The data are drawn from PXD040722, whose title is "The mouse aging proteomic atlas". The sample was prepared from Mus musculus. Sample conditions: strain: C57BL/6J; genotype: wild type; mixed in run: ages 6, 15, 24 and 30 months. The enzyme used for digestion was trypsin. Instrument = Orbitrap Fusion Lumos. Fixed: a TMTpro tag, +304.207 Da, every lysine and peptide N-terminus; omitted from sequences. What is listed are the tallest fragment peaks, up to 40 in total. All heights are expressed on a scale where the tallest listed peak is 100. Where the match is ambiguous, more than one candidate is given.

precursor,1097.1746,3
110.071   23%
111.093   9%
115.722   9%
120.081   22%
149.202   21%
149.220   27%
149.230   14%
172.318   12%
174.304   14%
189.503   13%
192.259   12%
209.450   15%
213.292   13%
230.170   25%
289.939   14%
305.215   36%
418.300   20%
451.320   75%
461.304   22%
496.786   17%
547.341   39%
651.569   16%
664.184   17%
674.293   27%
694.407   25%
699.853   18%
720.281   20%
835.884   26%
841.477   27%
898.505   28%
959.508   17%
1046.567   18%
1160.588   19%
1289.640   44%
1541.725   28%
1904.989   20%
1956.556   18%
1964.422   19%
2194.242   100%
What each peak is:
mz,ion
451.320,y1 +K
959.508,y6
1160.588,y9 +GGS
418.300,b1 +L
547.341,b2 +E
694.407,b3 +F
841.477,b4 +F
898.505,b5 +G
1289.640,b8 +FED
1541.725,b10 +HD
835.884,b11++ +E
110.071,immonium H
120.081,immonium F
305.215,tag ion
Putative peptide: LEFFGFEDHDETGGDEGGSGSSNYK (90%)
Modifications: only the fixed ones
Theoretical neutral mass: 3288.4980 Da
Error: +1.2 ppm
Share of listed intensity explained: 46%
Cleavages seen: 11 of 24
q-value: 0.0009
Source protein: Wings apart-like protein homolog (Wapl, Q65Z40)
Location: 434-458
Protein's organism: Mus musculus
Measured neutral mass: 3288.502 Da
Order taken from the database: F6-D8, H9-D10, T12-E16, G17-S19, G20-Y24